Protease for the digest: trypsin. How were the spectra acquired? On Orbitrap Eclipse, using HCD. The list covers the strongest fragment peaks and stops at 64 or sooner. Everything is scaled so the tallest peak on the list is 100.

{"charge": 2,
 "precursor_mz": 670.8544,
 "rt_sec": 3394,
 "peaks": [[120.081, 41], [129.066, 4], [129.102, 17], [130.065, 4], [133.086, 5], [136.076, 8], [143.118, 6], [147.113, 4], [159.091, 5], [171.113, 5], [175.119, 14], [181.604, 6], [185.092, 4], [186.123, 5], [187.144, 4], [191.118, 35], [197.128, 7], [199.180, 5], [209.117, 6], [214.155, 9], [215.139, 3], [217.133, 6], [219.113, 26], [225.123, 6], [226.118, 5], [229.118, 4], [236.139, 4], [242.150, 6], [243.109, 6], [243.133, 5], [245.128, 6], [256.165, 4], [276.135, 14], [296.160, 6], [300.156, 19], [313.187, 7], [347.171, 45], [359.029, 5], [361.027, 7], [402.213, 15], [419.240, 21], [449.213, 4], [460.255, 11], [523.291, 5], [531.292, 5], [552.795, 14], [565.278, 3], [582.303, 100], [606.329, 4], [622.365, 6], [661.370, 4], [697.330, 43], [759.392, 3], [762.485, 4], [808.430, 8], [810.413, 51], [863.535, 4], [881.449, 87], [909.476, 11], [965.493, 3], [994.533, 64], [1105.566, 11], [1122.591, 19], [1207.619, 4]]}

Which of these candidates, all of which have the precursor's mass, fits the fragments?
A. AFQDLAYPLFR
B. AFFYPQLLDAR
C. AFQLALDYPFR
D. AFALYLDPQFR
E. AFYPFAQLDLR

C fits best. How many b and y ions does each candidate match? 5 for A, 3 for B, 12 for C, 3 for D and 4 for E.

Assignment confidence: very strong, 99%
Marked peaks:
mz,ion
175.119,y1
419.240,y3
582.303,y4
697.330,y5
810.413,y6
881.449,y7
994.533,y8
1122.591,y9
219.113,b2
347.171,b3
460.255,b4
531.292,b5
402.213,y3-NH3
565.278,y4-NH3
1105.566,y9-NH3
552.795,y9-H2O²⁺
191.118,a2
214.155,internal QL-CO
217.133,internal PF-CO
229.118,internal LD
242.150,internal QL
245.128,internal PF
276.135,internal FQ
300.156,internal ALD
313.187,internal QLA
120.081,Imm-F
136.076,Imm-Y